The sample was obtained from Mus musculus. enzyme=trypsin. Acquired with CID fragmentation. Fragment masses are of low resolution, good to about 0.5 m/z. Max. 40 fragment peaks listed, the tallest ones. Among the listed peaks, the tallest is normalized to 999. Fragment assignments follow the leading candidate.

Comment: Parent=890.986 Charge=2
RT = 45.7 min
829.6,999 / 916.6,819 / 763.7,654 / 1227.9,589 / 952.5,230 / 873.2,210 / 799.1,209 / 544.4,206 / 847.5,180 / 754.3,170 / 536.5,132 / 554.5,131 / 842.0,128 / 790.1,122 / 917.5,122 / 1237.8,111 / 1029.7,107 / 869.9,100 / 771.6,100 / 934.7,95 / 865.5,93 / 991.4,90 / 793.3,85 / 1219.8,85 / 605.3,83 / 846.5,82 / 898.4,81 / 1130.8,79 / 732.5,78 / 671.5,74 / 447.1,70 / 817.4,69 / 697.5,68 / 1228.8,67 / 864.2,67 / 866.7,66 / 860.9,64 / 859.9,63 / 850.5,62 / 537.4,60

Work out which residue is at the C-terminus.
That is lysine (K).

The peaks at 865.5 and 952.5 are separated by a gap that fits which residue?
The residue matching the gap of 87.0 is serine (S), residue mass 87.0.

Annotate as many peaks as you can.
544.4: y(3)
554.5: b(6)
671.5: y(11)^2+
732.5: y(5)
763.7: y(13)^2+
790.1: y(14)-H2O^2+
799.1: y(14)^2+
829.6: y(6)
847.5: b(9)-H2O or y(15)^2+
865.5: b(9)
916.6: y(7)
917.5: y(7) M+1
952.5: b(10)
1029.7: y(8)
1130.8: y(9)
1227.9: y(10)
1228.8: y(10) M+1
1237.8: b(13)

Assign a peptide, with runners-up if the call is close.
SPAPSNPTLSPSTPAK[+229.1629]
Match confidence: firm

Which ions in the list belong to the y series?
y3, y5, y6, y7, y8, y9, y10, y11, y13 and y14.